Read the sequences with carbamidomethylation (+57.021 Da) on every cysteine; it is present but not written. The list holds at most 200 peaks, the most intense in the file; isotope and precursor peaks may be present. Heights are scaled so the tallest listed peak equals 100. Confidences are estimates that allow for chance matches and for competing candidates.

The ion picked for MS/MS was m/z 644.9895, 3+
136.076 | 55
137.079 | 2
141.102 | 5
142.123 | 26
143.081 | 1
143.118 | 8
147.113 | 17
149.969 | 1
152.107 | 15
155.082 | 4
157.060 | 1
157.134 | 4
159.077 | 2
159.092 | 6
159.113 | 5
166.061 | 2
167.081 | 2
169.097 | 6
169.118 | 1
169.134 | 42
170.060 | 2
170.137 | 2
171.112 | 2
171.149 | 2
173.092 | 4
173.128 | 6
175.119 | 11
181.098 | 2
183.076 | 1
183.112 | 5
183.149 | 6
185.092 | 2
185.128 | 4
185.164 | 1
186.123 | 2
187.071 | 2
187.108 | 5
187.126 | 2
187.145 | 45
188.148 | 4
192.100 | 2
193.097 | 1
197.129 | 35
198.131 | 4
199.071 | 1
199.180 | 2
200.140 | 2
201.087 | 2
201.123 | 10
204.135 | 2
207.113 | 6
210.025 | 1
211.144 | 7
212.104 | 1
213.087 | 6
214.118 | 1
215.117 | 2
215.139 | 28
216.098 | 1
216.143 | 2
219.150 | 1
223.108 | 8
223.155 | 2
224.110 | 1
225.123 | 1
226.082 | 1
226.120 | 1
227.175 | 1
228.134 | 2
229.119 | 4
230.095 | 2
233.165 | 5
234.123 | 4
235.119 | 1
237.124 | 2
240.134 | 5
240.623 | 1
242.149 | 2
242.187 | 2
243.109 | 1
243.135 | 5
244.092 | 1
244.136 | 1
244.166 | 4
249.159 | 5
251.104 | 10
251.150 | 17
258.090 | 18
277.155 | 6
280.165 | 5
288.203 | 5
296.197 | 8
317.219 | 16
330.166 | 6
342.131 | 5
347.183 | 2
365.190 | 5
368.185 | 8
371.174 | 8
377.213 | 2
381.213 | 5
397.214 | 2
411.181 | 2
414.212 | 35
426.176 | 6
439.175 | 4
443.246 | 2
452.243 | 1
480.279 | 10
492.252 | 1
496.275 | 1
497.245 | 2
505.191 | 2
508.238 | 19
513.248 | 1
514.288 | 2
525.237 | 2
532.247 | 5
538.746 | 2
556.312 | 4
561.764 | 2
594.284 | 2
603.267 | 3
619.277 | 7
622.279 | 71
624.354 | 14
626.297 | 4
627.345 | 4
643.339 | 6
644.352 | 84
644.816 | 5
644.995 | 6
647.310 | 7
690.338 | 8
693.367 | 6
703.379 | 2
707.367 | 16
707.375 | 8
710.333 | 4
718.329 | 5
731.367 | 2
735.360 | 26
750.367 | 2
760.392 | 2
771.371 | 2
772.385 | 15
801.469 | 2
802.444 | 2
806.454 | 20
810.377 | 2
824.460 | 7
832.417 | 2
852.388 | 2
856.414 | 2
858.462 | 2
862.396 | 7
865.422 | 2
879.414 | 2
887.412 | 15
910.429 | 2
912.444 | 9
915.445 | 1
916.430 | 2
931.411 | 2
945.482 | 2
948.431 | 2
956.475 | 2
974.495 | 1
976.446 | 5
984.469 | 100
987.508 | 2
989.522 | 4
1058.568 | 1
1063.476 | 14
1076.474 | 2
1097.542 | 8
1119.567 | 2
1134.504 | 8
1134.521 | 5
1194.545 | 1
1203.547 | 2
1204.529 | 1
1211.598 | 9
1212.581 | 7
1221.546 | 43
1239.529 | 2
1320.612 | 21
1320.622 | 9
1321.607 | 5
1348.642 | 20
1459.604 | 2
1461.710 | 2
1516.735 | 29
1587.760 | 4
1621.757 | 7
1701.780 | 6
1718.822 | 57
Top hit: LTPCLHNLPDEYYGLK (almost certain, 99%)
Modifications: only the fixed ones
Chemical formula: C88H133N21O26S
Explained intensity: 40%
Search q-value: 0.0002
From protein: Lysine--tRNA ligase (BJF96_g2859, A0A2J8CAE0)
Neutral mass: 1931.947 Da
Fragment annotation:
- 984.469: y8
- 622.279: int(PCLHN)
- 1718.822: y14
- 136.076: Imm-Y
- 187.145: a2
- 197.129: b2-H2O
- 215.139: b2
- 735.360: int(PCLHNL)
- 1348.642: y11
- 147.113: y1
- 317.219: y3
- 772.385: y6
- 887.412: y7
- 480.279: y4
- 1211.598: y10
- 1097.542: y9
- 371.174: int(PCL)
- 1621.757: y13
- 1701.780: y14-NH3
- 643.339: y5
- 159.113: y3 2+
- 342.131: int(PDE)
- 365.190: int(LHN)
- 718.329: b12-H2O 2+
- 188.148: a2 M+1
- 198.131: b2-H2O M+1
- 137.079: Imm-Y M+1
- 910.429: y15 2+
- 731.367: y12 2+
- 216.143: b2 M+1
- 1461.710: y12
- 505.191: int(PDEY)
- 242.187: y2-H2O
- 411.181: int(CLH)
- 1194.545: y10-NH3

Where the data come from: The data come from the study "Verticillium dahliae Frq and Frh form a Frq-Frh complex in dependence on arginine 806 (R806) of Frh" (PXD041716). Sample origin: Verticillium dahliae JR2. The study tests whether the clock proteins Frq and Frh of the plant pathogenic fungus Verticillium dahliae form a complex, and whether this depends on arginine 806 of Frh. GFP pull-downs from strains expressing Frh-GFP or Frh(R806H)-GFP were compared with a wild-type control carrying free GFP, in three biological replicates. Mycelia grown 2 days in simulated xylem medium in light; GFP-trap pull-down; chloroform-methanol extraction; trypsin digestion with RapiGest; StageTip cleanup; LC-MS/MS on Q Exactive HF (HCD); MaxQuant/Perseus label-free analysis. Sample details: strain: JR2; material: mycelium; medium: simulated xylem medium; time: 2 days; extract: GFP pull-down eluate. Digestion protease: trypsin. Instrument: Q Exactive HF. Charge deconvolution was applied to those fragments whose charge was readable.